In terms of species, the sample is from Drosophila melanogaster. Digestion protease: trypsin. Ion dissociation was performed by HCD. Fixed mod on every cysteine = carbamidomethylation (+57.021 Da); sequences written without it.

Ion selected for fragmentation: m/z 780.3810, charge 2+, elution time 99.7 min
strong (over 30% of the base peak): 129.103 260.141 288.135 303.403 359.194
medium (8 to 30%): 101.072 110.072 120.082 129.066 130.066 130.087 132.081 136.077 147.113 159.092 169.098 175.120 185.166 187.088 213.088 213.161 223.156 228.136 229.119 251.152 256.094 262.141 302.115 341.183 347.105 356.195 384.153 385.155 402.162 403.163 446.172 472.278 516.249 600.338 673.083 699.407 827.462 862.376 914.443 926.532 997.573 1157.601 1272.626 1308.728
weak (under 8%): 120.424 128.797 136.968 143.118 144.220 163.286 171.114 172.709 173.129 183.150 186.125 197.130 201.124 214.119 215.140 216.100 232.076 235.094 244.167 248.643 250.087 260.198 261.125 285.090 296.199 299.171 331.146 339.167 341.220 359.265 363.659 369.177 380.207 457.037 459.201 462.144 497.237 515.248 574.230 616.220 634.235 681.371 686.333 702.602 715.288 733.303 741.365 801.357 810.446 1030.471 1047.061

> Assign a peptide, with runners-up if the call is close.
TWDCAVQVQIPDK - very strong, 99%

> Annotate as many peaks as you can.
m/z 359.194: y3+
m/z 260.141: a2+
m/z 129.103: y1-H2O+
m/z 288.135: b2+
m/z 1272.626: y11+
m/z 147.113: y1+
m/z 827.462: y7+
m/z 699.407: y6+
m/z 472.278: y4+
m/z 926.532: y8+
m/z 262.141: y2+
m/z 403.163: b3+
m/z 130.087: y1-NH3+
m/z 159.092: W immonium
m/z 1157.601: y10+
m/z 356.195: internal-QVQ
m/z 341.183: y3-H2O+
m/z 997.573: y9+
m/z 101.072: Q immonium
m/z 385.155: b3-H2O+
m/z 347.105: internal-DCA
m/z 446.172: internal-DCAV
m/z 600.338: y5+
m/z 331.146: internal-CAV
m/z 616.220: b5-H2O+
m/z 715.288: b6-H2O+
m/z 810.446: y7-NH3+
m/z 462.144: internal-WDC
m/z 733.303: b6+
m/z 299.171: internal-AVQ
m/z 459.201: internal-CAVQ
m/z 634.235: b5+
m/z 341.220: internal-VQI

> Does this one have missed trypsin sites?
None.